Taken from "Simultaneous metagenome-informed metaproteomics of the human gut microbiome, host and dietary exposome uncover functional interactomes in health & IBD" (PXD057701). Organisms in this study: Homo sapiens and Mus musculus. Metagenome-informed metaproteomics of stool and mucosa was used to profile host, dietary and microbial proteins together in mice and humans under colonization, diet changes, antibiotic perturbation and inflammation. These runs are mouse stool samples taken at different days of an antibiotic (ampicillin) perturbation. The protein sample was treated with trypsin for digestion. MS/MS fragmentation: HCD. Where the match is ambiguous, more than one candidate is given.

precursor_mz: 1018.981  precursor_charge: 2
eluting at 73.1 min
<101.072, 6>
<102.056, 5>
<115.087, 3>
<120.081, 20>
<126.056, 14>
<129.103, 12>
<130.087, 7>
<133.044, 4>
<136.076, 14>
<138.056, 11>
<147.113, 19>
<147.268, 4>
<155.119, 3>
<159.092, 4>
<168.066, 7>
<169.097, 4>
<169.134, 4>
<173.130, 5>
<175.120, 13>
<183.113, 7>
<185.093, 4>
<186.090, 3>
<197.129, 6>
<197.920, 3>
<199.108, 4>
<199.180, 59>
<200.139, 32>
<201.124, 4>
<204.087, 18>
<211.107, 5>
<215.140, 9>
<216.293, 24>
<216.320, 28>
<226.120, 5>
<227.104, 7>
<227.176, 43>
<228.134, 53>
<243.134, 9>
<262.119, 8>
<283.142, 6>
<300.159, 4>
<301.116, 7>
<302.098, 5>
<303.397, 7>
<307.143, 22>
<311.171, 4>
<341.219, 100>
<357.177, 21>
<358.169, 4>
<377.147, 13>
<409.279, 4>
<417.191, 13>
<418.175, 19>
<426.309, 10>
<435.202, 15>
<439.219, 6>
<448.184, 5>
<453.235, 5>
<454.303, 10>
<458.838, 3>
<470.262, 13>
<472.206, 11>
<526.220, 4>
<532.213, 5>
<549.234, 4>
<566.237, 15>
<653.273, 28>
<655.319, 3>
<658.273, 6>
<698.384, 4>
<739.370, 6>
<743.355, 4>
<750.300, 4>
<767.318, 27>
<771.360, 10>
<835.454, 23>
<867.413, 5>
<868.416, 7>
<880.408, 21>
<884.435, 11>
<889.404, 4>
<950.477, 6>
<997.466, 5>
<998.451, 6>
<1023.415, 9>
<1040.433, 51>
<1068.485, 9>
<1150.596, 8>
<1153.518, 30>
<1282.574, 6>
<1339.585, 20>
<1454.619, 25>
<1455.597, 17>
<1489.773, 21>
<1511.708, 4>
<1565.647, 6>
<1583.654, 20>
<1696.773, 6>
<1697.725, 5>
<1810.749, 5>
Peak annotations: 101.072 [imm Q], 102.056 [imm E], 129.103 [y1-H2O+], 130.087 [y1-NH3+], 133.044 [imm C(cam)], 147.113 [y1+], 199.180 [a2+], 200.139 [IN-CO internal], 215.140 [LE-CO internal], 227.176 [b2+], 228.134 [IN internal], 243.134 [LE internal], 302.098 [EDG internal], 307.143 [y2+], 341.219 [b3+], 357.177 [NLE internal], 417.191 [y3-H2O+], 418.175 [y3-NH3+], 426.309 [a4+], 435.202 [y3+], 454.303 [b4+], 470.262 [INLE internal], 472.206 [NLED internal], 566.237 [y4+], 653.273 [y5+], 750.300 [y6-NH3+], 767.318 [y6+], 867.413 [b8-NH3+], 880.408 [y7+], 884.435 [b8+], 1023.415 [y8-NH3+], 1040.433 [y8+], 1153.518 [y9+], 1282.574 [y10+], 1339.585 [y11+], 1454.619 [y12+], 1565.647 [y13-H2O+], 1583.654 [y13+]
Potential peptides:
1. IINLEDGEIC(+57.02)LNSMQC(+57.02)K | 0.99
Chemical formula: C83H141N23O30S3
Calculated mass: 2035.9377 Da
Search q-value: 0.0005
Protein: Colipase (Clps, Q9CQC2)
Location: 26-42
Peptide ends: one end was not made by the enzyme
Order taken from the database: none